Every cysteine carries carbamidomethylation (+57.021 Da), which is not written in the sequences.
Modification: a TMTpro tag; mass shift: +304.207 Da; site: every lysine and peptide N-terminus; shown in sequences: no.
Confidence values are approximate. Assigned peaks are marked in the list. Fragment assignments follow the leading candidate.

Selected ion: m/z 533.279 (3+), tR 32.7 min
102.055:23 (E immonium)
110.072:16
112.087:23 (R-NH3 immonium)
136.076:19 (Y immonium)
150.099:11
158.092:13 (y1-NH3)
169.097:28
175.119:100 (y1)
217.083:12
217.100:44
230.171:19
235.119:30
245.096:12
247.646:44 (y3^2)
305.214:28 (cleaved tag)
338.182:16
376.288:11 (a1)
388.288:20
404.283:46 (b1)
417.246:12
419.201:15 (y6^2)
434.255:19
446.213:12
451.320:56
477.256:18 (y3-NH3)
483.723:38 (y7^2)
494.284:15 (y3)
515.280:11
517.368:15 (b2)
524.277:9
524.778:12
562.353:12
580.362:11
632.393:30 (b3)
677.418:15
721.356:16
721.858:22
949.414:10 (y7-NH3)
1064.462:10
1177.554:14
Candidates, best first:
- VLDENNDYRR | 0.99
Modified residues: only the fixed ones
Monoisotopic mass: 1596.8181 Da
Matched intensity: 51%
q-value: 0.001
Taxon: Arabidopsis thaliana
Precursor neutral mass: 1596.815 Da
Order taken from the database: N5-D7, Y8-R9

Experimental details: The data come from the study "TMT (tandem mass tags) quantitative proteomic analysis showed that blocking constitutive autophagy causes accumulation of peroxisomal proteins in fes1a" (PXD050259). The sample under study is from Arabidopsis thaliana. Recorded for this sample: material: seedlings; medium: MS solid medium. Digest: trypsin. Mass spectrometer: Q Exactive HF. Fragmentation method: HCD.